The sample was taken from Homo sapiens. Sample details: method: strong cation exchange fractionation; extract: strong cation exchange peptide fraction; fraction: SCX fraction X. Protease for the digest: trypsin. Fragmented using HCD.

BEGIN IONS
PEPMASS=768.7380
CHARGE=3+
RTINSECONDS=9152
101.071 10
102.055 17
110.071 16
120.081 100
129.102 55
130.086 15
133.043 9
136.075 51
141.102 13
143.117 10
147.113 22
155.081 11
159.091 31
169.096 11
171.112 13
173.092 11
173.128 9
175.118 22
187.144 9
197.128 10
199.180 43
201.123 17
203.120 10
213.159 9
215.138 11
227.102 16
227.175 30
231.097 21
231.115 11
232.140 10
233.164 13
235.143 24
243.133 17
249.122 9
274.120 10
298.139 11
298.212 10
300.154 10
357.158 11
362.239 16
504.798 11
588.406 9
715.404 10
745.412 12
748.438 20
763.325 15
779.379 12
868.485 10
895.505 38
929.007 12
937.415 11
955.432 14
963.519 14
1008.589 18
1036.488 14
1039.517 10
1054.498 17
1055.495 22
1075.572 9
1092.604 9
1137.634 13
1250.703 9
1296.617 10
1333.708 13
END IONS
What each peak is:
147.113 → y1+ +K
362.239 → y3+ +SK
588.406 → y5+ +IL
748.438 → y6+ +C[+57.0215]
895.505 → y7+ +F
1008.589 → y8+ +L
504.798 → y8++
1137.634 → y9+ +E
1039.517 → y18++
227.175 → b2+ +IL
298.212 → b3+ +A
955.432 → b9+
1054.498 → b10+ +V
1296.617 → b12+ +LE
129.102 → y1-H2O+
130.086 → y1-NH3+
937.415 → b9-H2O+
1036.488 → b10-H2O+
199.180 → a2+
173.128 → int. LS-CO
201.123 → int. LS
213.159 → int. VL
215.138 → int. LE-CO
243.133 → int. LE
274.120 → int. C[+57.0215]I
102.055 → immonium E
110.071 → immonium H
120.081 → immonium F
133.043 → immonium C(cam)
1055.495 → b10+ iso1
Best candidate: ILAC[+57.0215]HGTDSVLELFC[+57.0215]ILSKK - very high
Calculated mass: 2303.2018 Da | Bonds covered: 11 of 19 | From protein: WD repeat-containing protein 3 (WDR3, Q9UNX4) | Position in protein: 293-312 | Protein's organism: Homo sapiens | Measured neutral mass: 2303.192 Da